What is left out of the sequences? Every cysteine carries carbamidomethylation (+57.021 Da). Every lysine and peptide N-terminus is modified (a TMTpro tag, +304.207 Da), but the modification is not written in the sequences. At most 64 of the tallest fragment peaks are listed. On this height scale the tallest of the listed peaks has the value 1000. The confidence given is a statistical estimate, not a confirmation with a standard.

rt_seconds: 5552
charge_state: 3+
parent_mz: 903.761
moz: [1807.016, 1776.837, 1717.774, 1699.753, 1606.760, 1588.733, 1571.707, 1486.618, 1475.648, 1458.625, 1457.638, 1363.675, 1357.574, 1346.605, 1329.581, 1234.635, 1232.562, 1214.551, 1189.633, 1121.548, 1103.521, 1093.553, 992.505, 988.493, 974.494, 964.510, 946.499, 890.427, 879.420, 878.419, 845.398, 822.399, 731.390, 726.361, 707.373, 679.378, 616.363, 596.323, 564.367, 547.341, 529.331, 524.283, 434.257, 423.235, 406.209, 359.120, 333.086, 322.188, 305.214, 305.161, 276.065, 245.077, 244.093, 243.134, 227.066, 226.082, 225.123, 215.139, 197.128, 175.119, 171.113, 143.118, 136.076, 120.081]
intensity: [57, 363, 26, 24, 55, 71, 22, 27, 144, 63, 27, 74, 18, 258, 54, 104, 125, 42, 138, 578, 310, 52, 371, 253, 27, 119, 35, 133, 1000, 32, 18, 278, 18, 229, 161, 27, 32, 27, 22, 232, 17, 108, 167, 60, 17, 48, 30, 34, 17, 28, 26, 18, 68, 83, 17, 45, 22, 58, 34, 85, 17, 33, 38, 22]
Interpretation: ELCDGLELENEDVYMATTFR
Chance of being right: 99%
PTMs: only the fixed ones; Matched intensity: 86%; Bond coverage: 17 of 19; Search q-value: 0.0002; Order not shown by the fragments: V13-Y14, M15-A16
Peak identities:
y1	175.119
y2	322.188
y3	423.235
y4	524.283
y6	726.361
y8	988.493
y9	1103.521
y10	1232.562
y11	1346.605
y12	1475.648
y13	1588.733
y14	1717.774
b1	434.257
b2	547.341
b3	707.373
b4	822.399
b5	879.420
b6	992.505
b7	1121.548
b8	1234.635
b9	1363.675
b11	1606.760
y2-NH3	305.161
y3-NH3	406.209
y10-H2O	1214.551
y11-NH3	1329.581
y12-H2O	1457.638
y12-NH3	1458.625
y13-NH3	1571.707
y14-H2O	1699.753
b2-H2O	529.331
b6-H2O	974.494
a3	679.378
a6	964.510
a7	1093.553
GL-CO internal	143.118
GL internal	171.113
LE-CO internal	215.139
LE-H2O internal	225.123
EN-H2O internal	226.082
ED-H2O internal	227.066
LE internal	243.134
EN internal	244.093
ED internal	245.077
CD internal	276.065
CDG internal	333.086
NED internal	359.120
immonium F	120.081
immonium Y	136.076
tag ion	305.214

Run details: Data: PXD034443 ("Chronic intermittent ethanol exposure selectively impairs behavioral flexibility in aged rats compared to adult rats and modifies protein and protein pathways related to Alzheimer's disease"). The sample was taken from Rattus norvegicus. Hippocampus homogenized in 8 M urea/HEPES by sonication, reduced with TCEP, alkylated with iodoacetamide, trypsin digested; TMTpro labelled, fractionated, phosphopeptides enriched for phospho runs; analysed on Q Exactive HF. Sample conditions: material: hippocampus; time: young adult (8 weeks old at start); tmt mix: ethanol gavage and water gavage rats; fraction: 11. Enzymatic digestion was performed using trypsin. The data come from Q Exactive HF.